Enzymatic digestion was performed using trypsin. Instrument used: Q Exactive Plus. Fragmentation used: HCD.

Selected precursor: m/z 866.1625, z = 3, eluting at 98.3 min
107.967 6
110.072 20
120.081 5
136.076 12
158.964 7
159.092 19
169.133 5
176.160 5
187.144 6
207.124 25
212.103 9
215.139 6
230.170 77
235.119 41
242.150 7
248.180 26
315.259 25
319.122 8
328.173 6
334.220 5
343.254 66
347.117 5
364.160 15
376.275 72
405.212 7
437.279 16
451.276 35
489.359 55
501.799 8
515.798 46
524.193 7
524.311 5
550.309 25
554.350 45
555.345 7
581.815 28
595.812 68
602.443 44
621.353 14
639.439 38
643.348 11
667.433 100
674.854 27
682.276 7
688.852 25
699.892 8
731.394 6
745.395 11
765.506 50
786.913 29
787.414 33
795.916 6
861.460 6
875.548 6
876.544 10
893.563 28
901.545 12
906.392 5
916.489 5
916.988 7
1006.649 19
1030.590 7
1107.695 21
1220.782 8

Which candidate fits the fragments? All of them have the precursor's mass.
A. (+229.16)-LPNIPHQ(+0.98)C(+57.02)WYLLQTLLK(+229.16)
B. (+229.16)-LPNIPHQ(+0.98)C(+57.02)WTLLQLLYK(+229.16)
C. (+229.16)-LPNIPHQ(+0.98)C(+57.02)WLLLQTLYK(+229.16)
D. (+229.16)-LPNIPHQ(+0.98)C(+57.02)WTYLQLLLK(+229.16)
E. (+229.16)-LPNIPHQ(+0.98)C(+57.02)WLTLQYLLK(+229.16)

Choose E, (+229.16)-LPNIPHQ(+0.98)C(+57.02)WLTLQYLLK(+229.16).

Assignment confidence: 0.99
Assignments:
b4	667.433
tag ion	230.170
y1	376.275
b8^2+	595.812
b1	343.254
y2	489.359
y4	765.506
b7^2+	515.798
b3	554.350
y3	602.443
PH internal	235.119
a4	639.439
b6^2+	451.276
b11-H2O^2+ isotope	787.414
b11-H2O^2+	786.913
y5	893.563
PH-CO internal	207.124
b9^2+	688.852
a1	315.259
y7	1107.695
imm(H)	110.072
imm(W)	159.092
y6	1006.649
PHQ(+0.98) internal	364.160
b6	901.545
imm(Y)	136.076
b10^2+	745.395
y5-NH3	876.544
PN internal	212.103
y8	1220.782
C(+57.02)W-CO internal	319.122
LQ internal	242.150
b7	1030.590
PHQ(+0.98)C(+57.02) internal	524.193
LQY internal	405.212
b13^2+ isotope	916.988
b11^2+	795.916
LT-CO internal	187.144
LT internal	215.139
C(+57.02)W internal	347.117
b13^2+	916.489